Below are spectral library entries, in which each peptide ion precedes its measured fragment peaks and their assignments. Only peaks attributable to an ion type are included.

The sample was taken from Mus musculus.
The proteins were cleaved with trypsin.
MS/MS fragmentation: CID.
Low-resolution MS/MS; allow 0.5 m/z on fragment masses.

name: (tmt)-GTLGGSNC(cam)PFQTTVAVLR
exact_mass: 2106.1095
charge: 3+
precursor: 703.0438
data:
  - mz: 288.20
    relInt: 244
    label: "y2"
  - mz: 387.22
    relInt: 131
    label: "y3"
  - mz: 458.21
    relInt: 324
    label: "y4"
  - mz: 488.74
    relInt: 999
    label: "b8^2"
  - mz: 557.50
    relInt: 315
    label: "y5"
  - mz: 566.32
    relInt: 512
    label: "y10^2"
  - mz: 610.74
    relInt: 149
    label: "b10^2"
  - mz: 615.18
    relInt: 54
    label: "b5"
  - mz: 646.28
    relInt: 210
    label: "y11^2"
  - mz: 658.22
    relInt: 149
    label: "y6"
  - mz: 659.23
    relInt: 59
    label: "y6 isotope"
  - mz: 674.73
    relInt: 136
    label: "b11^2"
  - mz: 716.18
    relInt: 59
    label: "b12-H2O^2"
  - mz: 725.31
    relInt: 257
    label: "b12^2"
  - mz: 746.93
    relInt: 205
    label: "y13^2"
  - mz: 759.28
    relInt: 205
    label: "y7"
  - mz: 816.36
    relInt: 814
    label: "b7"
  - mz: 825.45
    relInt: 108
    label: "b14^2"
  - mz: 860.93
    relInt: 531
    label: "b15^2 or y16^2"
  - mz: 887.26
    relInt: 103
    label: "y8"
  - mz: 901.36
    relInt: 60
    label: "b16-H2O^2"
  - mz: 910.44
    relInt: 704
    label: "b16^2"
  - mz: 967.29
    relInt: 104
    label: "b17^2"
  - mz: 976.28
    relInt: 320
    label: "b8"
  - mz: 977.39
    relInt: 96
    label: "b8 isotope"
  - mz: 1131.43
    relInt: 315
    label: "y10"
  - mz: 1132.48
    relInt: 114
    label: "y10 isotope"
Probability correct: 0.99

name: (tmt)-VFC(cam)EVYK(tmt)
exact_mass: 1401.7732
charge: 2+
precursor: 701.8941
data:
  - mz: 301.17
    relInt: 144
    label: "a1"
  - mz: 329.24
    relInt: 349
    label: "b1"
  - mz: 376.19
    relInt: 287
    label: "y1"
  - mz: 476.21
    relInt: 227
    label: "b2"
  - mz: 477.14
    relInt: 29
    label: "b2 isotope"
  - mz: 539.20
    relInt: 417
    label: "y2"
  - mz: 540.12
    relInt: 59
    label: "y2 isotope"
  - mz: 608.28
    relInt: 50
    label: "a3"
  - mz: 636.19
    relInt: 114
    label: "b3"
  - mz: 638.24
    relInt: 337
    label: "y3"
  - mz: 639.21
    relInt: 31
    label: "y3 isotope"
  - mz: 692.84
    relInt: 408
    label: "precursor-H2O^2"
  - mz: 765.12
    relInt: 379
    label: "b4"
  - mz: 766.01
    relInt: 42
    label: "b4 isotope"
  - mz: 767.10
    relInt: 276
    label: "y4"
  - mz: 768.17
    relInt: 27
    label: "y4 isotope"
  - mz: 864.14
    relInt: 376
    label: "b5"
  - mz: 865.11
    relInt: 67
    label: "b5 isotope"
  - mz: 927.40
    relInt: 390
    label: "y5"
  - mz: 1027.21
    relInt: 234
    label: "b6"
  - mz: 1074.31
    relInt: 999
    label: "y6"
  - mz: 1075.36
    relInt: 157
    label: "y6 isotope"
Probability correct: 0.99

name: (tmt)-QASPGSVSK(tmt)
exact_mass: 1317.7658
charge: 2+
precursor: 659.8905
data:
  - mz: 330.21
    relInt: 97
    label: "a1"
  - mz: 358.19
    relInt: 379
    label: "b1"
  - mz: 376.27
    relInt: 89
    label: "y1"
  - mz: 401.26
    relInt: 57
    label: "a2"
  - mz: 429.21
    relInt: 301
    label: "b2"
  - mz: 430.12
    relInt: 15
    label: "b2 isotope"
  - mz: 445.26
    relInt: 19
    label: "y2-H2O"
  - mz: 463.23
    relInt: 183
    label: "y2"
  - mz: 464.21
    relInt: 18
    label: "y2 isotope"
  - mz: 488.23
    relInt: 89
    label: "a3"
  - mz: 498.22
    relInt: 33
    label: "b3-H2O"
  - mz: 516.23
    relInt: 718
    label: "b3"
  - mz: 517.18
    relInt: 48
    label: "b3 isotope"
  - mz: 562.31
    relInt: 62
    label: "y3"
  - mz: 631.28
    relInt: 34
    label: "y4-H2O"
  - mz: 649.23
    relInt: 54
    label: "y4"
  - mz: 651.03
    relInt: 826
    label: "precursor-H2O^2"
  - mz: 688.26
    relInt: 36
    label: "y5-H2O"
  - mz: 706.33
    relInt: 54
    label: "y5"
  - mz: 757.28
    relInt: 71
    label: "b6"
  - mz: 803.42
    relInt: 999
    label: "y6"
  - mz: 856.27
    relInt: 106
    label: "b7"
  - mz: 872.49
    relInt: 21
    label: "y7-H2O"
  - mz: 890.43
    relInt: 409
    label: "y7"
  - mz: 943.31
    relInt: 100
    label: "b8"
  - mz: 944.27
    relInt: 16
    label: "b8 isotope"
  - mz: 961.51
    relInt: 553
    label: "y8"
Probability correct: 0.99

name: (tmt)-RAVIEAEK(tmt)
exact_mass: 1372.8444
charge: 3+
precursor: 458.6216
data:
  - mz: 335.23
    relInt: 121
    label: "b4^2"
  - mz: 376.25
    relInt: 405
    label: "y1"
  - mz: 377.20
    relInt: 45
    label: "y1 isotope"
  - mz: 399.88
    relInt: 999
    label: "b5^2"
  - mz: 435.47
    relInt: 242
    label: "b6^2"
  - mz: 452.61
    relInt: 405
    label: "precursor-H2O^3"
  - mz: 487.26
    relInt: 68
    label: "y2-H2O"
  - mz: 499.93
    relInt: 340
    label: "b7^2"
  - mz: 505.23
    relInt: 331
    label: "y2"
  - mz: 506.28
    relInt: 54
    label: "y2 isotope"
  - mz: 539.27
    relInt: 268
    label: "b3-NH3"
  - mz: 540.18
    relInt: 47
    label: "b3-NH3 isotope"
  - mz: 576.25
    relInt: 552
    label: "y3"
  - mz: 577.32
    relInt: 115
    label: "y3 isotope"
  - mz: 669.38
    relInt: 41
    label: "b4"
Probability correct: 0.99